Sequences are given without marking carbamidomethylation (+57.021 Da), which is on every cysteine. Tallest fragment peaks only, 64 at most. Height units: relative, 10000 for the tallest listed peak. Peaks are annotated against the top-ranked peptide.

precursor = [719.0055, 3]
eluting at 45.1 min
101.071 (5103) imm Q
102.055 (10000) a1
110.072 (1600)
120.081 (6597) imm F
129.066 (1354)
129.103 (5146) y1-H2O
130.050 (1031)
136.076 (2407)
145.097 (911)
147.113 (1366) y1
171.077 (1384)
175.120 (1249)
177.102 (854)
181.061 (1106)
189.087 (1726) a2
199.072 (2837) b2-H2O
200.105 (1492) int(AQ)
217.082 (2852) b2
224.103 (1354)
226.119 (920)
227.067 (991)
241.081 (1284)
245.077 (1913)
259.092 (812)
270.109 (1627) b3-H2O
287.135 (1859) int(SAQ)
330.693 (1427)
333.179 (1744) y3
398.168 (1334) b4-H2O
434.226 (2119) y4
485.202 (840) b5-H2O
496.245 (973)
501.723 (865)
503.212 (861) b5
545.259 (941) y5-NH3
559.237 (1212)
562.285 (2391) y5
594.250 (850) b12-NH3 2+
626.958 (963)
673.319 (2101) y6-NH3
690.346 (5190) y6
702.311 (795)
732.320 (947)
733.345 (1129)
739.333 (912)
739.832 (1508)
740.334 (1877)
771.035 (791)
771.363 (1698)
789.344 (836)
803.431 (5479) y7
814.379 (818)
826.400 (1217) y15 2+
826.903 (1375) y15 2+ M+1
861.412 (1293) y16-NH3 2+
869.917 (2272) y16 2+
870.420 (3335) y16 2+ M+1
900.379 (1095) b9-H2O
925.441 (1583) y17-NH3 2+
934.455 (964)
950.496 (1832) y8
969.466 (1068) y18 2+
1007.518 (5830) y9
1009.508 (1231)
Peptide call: ESAQSGKDN[Deamidated]TQGFLQQTGEK via the M+1 peak
Reliability: strong
Other contenders: ESAQSGKDNTQ[Deamidated]GFLQQTGEK via the M+1 peak [very weak]
PTMs: deamidation on N9
Molecular formula: C88H140N26O37
Calculated mass: 2152.9873 Da
Cleavages seen: 11 of 19
Observed mass: 2153.995 Da (M+1 peak)
Order not fixed by the main ion series: E1-S2, A3-Q4, G6-Q11, G18-E19

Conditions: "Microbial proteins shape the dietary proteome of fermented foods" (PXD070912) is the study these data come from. Experimental condition: material: tempeh; extract: SDS lysate, S-Trap tryptic peptides. The digesting enzyme was trypsin. MS instrument: Orbitrap Exploris 480 | fragmentation: HCD.